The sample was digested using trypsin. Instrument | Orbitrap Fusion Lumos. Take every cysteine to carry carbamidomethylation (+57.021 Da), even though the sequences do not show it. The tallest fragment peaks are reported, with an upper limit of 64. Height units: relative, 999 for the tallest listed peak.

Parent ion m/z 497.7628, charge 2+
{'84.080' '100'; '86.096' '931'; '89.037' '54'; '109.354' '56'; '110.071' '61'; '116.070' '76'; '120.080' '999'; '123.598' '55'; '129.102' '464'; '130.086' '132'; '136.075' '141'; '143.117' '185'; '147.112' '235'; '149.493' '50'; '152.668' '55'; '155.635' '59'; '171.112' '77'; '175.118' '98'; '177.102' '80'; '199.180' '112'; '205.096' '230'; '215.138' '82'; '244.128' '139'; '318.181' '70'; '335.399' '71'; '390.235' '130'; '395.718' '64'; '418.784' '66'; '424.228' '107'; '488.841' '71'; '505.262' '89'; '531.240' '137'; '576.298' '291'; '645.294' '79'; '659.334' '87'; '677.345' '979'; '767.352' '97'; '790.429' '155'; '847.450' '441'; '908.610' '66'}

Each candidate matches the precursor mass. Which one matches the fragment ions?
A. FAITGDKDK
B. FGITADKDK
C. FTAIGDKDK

Option B: FGITADKDK.

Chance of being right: 99%
Annotation: [(120.080, "imm. F"), (677.345, "y6"), (86.096, "imm. L/I"), (129.102, "y1-H2O"), (847.450, "y8"), (576.298, "y5"), (147.112, "y1"), (205.096, "b2"), (143.117, "int(GI-CO)"), (790.429, "y7"), (244.128, "y2-H2O"), (130.086, "y1-NH3"), (390.235, "y3"), (424.228, "y8++"), (84.080, "imm. K-NH3"), (505.262, "y4"), (659.334, "y6-H2O"), (215.138, "int(IT)"), (177.102, "a2"), (171.112, "int(GI)"), (318.181, "b3"), (395.718, "y7++")]